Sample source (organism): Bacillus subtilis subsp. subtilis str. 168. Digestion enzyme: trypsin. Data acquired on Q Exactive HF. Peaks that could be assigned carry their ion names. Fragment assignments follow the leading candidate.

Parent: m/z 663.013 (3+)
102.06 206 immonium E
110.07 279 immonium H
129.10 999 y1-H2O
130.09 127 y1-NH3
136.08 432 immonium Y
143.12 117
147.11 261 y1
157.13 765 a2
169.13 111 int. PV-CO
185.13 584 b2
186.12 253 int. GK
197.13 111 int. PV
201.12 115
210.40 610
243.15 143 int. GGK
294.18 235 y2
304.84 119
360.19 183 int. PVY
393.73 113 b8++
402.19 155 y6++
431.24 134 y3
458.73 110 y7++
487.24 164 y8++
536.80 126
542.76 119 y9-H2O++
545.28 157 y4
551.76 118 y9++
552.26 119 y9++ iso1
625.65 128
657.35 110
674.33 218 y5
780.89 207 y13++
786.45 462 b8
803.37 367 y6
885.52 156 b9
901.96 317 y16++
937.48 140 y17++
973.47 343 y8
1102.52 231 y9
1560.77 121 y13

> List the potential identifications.
LAGGKPVYVEGLEENHFK
Confidence in the match: very strong, 99%
Next best: none close

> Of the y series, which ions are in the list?
y1, y2, y3, y4, y5, y6, y7, y8, y9, y13, y16 and y17.